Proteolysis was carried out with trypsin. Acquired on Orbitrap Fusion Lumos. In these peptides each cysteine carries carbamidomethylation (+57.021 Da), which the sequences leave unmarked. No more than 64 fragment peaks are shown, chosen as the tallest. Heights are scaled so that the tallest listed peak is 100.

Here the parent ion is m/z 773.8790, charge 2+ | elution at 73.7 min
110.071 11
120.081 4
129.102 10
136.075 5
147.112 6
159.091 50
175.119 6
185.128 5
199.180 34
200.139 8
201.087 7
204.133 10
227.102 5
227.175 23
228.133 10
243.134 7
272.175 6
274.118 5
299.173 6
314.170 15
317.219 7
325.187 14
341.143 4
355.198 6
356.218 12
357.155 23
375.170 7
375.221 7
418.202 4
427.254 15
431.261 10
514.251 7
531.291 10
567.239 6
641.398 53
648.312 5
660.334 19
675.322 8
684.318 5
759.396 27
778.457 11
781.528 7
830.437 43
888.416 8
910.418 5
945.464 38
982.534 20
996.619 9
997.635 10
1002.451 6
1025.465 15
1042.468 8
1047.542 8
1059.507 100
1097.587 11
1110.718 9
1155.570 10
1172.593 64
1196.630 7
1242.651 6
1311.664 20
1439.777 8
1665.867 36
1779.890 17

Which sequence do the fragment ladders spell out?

A precursor at m/z 773.8790 with charge 2+ means a neutral mass of 1545.743 Da.

y ladder from the C-terminus, baseline water + proton = 19.018:
y1 175.119: +156.101 = R
y3 418.202: +243.083 = a gap consistent with D + Q, or E + N, or G + W
y4 531.291: +113.089 = L/I
y5 660.334: +129.043 = E
y6 759.396: +99.062 = V
y7 830.437: +71.041 = A
y8 945.464: +115.027 = D
y9 1059.507: +114.043 = N
y10 1172.593: +113.086 = L/I
From the last y ion to the whole peptide (MH+): 374.16 = a gap (residues unknown)

What the steps support is <gap 374.16>LNDAVEL<gap 243.083>R; they leave the rest open. L = Leu or Ile.

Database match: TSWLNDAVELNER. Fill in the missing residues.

The gap of 374.16 is TSW, calculated 374.159.
The gap of 243.083 is NE, calculated 243.086.
The whole peptide comes to 1545.742 Da, against 1545.743 measured.

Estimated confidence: secure, 99%
Fragment annotation: 159.091 (immonium W), 175.119 (y1), 200.139 (int(LN-CO)), 228.133 (int(LN)), 243.134 (int(EL)), 274.118 (int(SW)), 357.155 (b3-H2O), 375.170 (b3), 418.202 (y3), 531.291 (y4), 660.334 (y5), 759.396 (y6), 830.437 (y7), 945.464 (y8), 1042.468 (y9-NH3), 1059.507 (y9), 1155.570 (y10-NH3), 1172.593 (y10)